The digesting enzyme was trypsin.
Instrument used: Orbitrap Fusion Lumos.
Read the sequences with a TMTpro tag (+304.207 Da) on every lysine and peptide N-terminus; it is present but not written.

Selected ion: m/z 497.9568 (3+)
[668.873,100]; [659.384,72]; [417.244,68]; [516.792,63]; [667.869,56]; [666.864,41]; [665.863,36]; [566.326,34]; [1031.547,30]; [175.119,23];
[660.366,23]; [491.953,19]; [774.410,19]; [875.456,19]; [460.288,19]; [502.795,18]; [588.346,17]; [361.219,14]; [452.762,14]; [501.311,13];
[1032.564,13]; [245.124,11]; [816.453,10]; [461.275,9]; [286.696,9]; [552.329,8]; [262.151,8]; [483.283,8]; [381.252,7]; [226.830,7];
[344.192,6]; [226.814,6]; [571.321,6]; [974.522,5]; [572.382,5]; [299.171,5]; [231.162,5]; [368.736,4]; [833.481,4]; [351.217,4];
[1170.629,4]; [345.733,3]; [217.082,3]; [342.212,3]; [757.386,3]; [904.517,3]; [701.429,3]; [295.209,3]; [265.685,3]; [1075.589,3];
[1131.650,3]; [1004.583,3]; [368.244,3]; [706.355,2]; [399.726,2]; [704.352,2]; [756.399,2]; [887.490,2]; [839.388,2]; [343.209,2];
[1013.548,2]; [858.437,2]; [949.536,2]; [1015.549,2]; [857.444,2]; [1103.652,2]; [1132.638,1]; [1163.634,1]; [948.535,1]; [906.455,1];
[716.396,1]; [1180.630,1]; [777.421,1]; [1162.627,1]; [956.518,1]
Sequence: RGVTDAQVVSR - very strong, 99%
Formula: C56[13C]7H111N19[15N]2O20
Calculated monoisotopic mass: 1490.8490 Da
Matched intensity: 57%
Backbone bonds with an ion: 10 of 10
Precursor neutral mass: 1490.849 Da
Residues whose order the peaks leave open: none
Fragment annotation: 175.119: y1; 262.151: y2; 361.219: y3; 460.288: y4; 588.346: y5; 659.384: y6; 774.410: y7; 875.456: y8; 974.522: y9; 1031.547: y10; 231.162: b1^2; 833.481: b5; 417.244: b5^2; 904.517: b6; 452.762: b6^2; 516.792: b7^2; 1131.650: b8; 566.326: b8^2; 245.124: y2-NH3; 343.209: y3-H2O; 344.192: y3-NH3; 571.321: y5-NH3; 756.399: y7-H2O; 757.386: y7-NH3; 857.444: y8-H2O; 858.437: y8-NH3; 956.518: y9-H2O; 501.311: b2-NH3; 701.429: b4-NH3; 351.217: b4-NH3^2; 816.453: b5-NH3; 887.490: b6-NH3; 1015.549: b7-NH3; 1103.652: a8; 491.953: p-H2O^3; 217.082: int(TD); 299.171: int(AQV)